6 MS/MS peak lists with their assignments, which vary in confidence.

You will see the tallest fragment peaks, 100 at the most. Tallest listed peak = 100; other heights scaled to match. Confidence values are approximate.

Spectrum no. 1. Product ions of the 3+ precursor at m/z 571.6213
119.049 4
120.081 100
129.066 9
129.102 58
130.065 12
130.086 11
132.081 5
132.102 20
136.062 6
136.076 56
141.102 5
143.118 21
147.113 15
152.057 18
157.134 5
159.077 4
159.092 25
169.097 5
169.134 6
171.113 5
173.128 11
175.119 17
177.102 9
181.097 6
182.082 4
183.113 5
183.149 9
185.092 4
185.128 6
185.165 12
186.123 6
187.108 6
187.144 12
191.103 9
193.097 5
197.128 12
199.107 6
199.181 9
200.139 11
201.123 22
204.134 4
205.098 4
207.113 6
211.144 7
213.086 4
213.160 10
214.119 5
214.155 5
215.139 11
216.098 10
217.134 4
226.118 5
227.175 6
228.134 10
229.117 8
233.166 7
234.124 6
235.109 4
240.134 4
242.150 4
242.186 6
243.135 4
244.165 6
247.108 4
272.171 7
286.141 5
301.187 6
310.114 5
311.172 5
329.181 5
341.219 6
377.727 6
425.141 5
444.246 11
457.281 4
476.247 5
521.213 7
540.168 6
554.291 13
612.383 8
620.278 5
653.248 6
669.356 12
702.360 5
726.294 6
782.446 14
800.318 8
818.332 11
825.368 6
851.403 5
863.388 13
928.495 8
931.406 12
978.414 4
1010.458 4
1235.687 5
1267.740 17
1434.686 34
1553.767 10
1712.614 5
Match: AGSLKDPLLDDHGDFI (confidence 99%)
Precursor error: +0.2 ppm
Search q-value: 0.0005
Neutral mass: 1711.842 Da
Assigned peaks: 120.081 -> F immonium, 1434.686 -> b14+, 132.102 -> y1+, 782.446 -> b8+, 554.291 -> b6-H2O+, 931.406 -> y8+, 669.356 -> b7+, 444.246 -> SLKD internal, 818.332 -> y7+, 216.098 -> b3+, 129.066 -> b2+, 800.318 -> y7-H2O+, 301.187 -> a4+, 425.141 -> DDHG internal, 329.181 -> b4+, 310.114 -> DHG internal, 311.172 -> b4-H2O+, 457.281 -> b5+

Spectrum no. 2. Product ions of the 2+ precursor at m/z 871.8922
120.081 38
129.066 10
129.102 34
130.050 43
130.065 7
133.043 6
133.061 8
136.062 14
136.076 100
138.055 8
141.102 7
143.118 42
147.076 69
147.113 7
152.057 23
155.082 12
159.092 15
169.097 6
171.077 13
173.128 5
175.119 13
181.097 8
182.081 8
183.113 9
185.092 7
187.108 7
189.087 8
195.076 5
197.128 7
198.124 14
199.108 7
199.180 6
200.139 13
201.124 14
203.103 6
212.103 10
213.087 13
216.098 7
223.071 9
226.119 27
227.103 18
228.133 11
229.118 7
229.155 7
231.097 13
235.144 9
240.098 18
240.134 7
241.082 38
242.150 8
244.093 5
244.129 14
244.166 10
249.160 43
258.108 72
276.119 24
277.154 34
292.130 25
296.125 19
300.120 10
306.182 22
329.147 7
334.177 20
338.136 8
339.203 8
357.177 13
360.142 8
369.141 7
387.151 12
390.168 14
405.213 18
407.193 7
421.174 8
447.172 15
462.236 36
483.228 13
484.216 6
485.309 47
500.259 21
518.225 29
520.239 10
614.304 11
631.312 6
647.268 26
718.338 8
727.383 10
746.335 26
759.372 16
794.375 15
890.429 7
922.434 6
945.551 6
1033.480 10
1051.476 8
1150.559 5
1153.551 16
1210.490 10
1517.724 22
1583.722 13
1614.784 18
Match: LYQPEYQEVSTEEQ (confidence 99%)
Precursor error: +0.9 ppm
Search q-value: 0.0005
Neutral mass: 1741.770 Da
Assigned peaks: 136.076 -> Y immonium, 258.108 -> y2-H2O+, 147.076 -> y1+, 249.160 -> a2+, 130.050 -> y1-NH3+, 277.154 -> b2+, 518.225 -> YQPE internal, 647.268 -> PEYQE internal, 746.335 -> PEYQEV internal, 276.119 -> y2+, 405.213 -> b3+, 447.172 -> STEE internal, 794.375 -> b6+, 390.168 -> PEY internal, 357.177 -> QEV internal, 387.151 -> y3-H2O+, 1033.480 -> b8-H2O+, 520.239 -> YQEV internal, 129.066 -> y1-H2O+, 360.142 -> TEE internal, 1051.476 -> b8+, 421.174 -> EYQ internal, 922.434 -> b7+, 631.312 -> b5+, 1150.559 -> b9+

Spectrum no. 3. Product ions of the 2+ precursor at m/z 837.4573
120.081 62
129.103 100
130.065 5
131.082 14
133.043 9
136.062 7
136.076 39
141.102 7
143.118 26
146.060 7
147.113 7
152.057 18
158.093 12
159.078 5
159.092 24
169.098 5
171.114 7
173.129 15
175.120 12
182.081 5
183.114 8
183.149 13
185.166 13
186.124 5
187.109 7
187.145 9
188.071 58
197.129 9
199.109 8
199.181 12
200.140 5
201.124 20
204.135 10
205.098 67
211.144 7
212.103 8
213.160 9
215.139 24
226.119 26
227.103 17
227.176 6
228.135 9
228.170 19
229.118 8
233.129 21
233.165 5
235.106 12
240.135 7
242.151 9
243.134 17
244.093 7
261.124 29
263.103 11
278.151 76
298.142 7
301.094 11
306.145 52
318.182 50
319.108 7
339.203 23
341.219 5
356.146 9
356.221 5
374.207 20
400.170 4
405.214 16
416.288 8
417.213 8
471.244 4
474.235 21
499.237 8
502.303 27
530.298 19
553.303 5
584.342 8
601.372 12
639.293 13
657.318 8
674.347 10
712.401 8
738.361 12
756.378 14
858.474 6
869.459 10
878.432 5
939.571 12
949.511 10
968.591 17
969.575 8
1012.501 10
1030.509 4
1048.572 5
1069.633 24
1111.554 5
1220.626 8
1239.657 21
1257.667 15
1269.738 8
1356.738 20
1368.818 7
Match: VKPYLPQIC[+57.0215]GTVLW (confidence 90%)
Precursor error: -0.6 ppm
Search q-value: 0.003
Neutral mass: 1672.900 Da
Assigned peaks: 205.098 -> y1+, 318.182 -> y2+, 136.076 -> Y immonium, 159.092 -> W immonium, 1239.657 -> b11-H2O+, 1356.738 -> b12+, 228.170 -> b2+, 1257.667 -> b11+, 601.372 -> b5+, 939.571 -> b8+, 133.043 -> C(cam) immonium, 584.342 -> b5-NH3+, 211.144 -> b2-NH3+

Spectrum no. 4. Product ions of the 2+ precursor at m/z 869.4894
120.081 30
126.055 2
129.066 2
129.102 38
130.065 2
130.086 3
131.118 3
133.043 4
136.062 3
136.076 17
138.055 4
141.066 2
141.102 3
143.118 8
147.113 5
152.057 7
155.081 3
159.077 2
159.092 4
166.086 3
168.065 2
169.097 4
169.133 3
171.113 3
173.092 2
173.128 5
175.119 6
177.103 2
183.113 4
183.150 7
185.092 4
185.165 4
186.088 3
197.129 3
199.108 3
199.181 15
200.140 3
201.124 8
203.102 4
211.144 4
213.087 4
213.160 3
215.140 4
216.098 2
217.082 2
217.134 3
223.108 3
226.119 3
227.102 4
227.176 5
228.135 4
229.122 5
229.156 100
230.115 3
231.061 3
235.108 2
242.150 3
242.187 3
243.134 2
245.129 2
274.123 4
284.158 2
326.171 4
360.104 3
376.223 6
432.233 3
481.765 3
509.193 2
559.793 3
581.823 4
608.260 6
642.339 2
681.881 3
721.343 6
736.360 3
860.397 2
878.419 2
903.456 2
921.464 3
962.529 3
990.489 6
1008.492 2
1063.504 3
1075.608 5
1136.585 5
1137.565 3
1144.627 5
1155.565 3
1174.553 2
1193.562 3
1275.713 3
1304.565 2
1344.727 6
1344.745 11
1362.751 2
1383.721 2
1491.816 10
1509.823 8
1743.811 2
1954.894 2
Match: IIKPC[+57.0215]NHVLSLSFPI (confidence 99%)
Precursor error: -0.3 ppm
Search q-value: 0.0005
Neutral mass: 1736.964 Da
Assigned peaks: 229.156 -> y2+, 120.081 -> F immonium, 199.181 -> a2+, 1344.745 -> b12-H2O+, 1491.816 -> b13-H2O+, 201.124 -> LS internal, 1509.823 -> b13+, 376.223 -> y3+, 608.260 -> PC[+57.0215]NHV internal, 721.343 -> PC[+57.0215]NHVL internal, 1144.627 -> b10-H2O+, 173.128 -> LS-CO internal, 1075.608 -> b9+, 227.176 -> b2+, 211.144 -> y2-H2O+, 183.113 -> LS-H2O internal, 581.823 -> b10++, 133.043 -> C(cam) immonium, 185.165 -> VL-CO internal, 681.881 -> b12++, 432.233 -> b7++, 481.765 -> b8++, 217.134 -> FP-CO internal, 962.529 -> b8+, 213.160 -> VL internal, 1275.713 -> b11+, 242.187 -> IK internal, 509.193 -> PC[+57.0215]NH internal, 1362.751 -> b12+, 1383.721 -> y12+, 245.129 -> FP internal, 235.108 -> SF internal

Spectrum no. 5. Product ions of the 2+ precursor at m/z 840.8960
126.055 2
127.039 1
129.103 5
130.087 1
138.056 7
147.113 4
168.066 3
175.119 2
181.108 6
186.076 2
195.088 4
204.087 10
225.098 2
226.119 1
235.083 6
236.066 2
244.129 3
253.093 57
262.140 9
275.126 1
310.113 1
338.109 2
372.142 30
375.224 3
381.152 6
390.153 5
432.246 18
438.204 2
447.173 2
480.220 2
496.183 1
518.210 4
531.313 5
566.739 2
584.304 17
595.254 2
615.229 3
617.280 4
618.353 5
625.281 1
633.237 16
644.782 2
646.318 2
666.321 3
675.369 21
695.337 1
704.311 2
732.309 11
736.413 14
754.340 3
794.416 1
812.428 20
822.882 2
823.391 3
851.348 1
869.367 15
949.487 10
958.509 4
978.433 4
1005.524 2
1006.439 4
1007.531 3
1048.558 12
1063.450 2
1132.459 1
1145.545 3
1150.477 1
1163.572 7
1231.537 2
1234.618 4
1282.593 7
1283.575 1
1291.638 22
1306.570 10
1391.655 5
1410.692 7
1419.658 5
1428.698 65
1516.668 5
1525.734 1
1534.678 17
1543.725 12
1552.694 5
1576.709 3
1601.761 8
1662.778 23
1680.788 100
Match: no confident match
Neutral mass: 1679.777 Da

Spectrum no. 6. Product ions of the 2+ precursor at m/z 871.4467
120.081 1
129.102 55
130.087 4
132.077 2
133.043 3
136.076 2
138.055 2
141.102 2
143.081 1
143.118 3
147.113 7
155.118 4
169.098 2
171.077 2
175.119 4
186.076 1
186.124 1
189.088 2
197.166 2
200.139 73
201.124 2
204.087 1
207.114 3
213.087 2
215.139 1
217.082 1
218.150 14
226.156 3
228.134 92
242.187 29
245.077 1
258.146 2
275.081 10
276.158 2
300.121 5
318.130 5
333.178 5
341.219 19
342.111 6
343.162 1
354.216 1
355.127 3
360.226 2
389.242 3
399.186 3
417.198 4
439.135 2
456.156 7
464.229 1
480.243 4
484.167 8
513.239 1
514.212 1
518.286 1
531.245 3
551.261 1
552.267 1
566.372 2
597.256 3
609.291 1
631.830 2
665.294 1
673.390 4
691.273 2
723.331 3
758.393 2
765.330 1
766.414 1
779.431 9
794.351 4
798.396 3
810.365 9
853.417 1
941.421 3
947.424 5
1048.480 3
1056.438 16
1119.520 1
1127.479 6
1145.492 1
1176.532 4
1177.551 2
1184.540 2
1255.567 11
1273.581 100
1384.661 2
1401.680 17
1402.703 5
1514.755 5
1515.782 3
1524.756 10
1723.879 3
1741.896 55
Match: [+57.0215]-GIIKPGATHSNEFDAK (confidence 70%)
Neutral mass: 1740.879 Da
Assigned peaks: 1273.581 -> y12+, 228.134 -> b2+, 200.139 -> a2+, 1741.896 -> prec+, 129.102 -> y1-H2O+, 242.187 -> IK internal, 341.219 -> b3+, 1401.680 -> y13+, 218.150 -> y2+, 1255.567 -> y12-H2O+, 1524.756 -> b14+, 810.365 -> y7+, 147.113 -> y1+, 333.178 -> y3+, 947.424 -> y8+, 1514.755 -> y14+, 1176.532 -> y11+, 130.087 -> y1-NH3+, 480.243 -> y4+, 798.396 -> b15++, 1048.480 -> y9+, 226.156 -> KP internal, 723.331 -> y6+, 566.372 -> b5+, 1384.661 -> y13-NH3+, 201.124 -> y2-NH3+, 631.830 -> b12++, 609.291 -> y5+, 120.081 -> F immonium, 464.229 -> PGATH internal, 1119.520 -> y10+, 354.216 -> KPGA internal, 551.261 -> PGATHS internal

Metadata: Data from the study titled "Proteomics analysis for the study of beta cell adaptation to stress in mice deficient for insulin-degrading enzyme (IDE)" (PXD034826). Species of origin: Mus musculus. The proteins had been digested by trypsin. Recorded on timsTOF. Peaks come from MaxQuant's processed lists, in which most multiply charged fragments are given as 1+.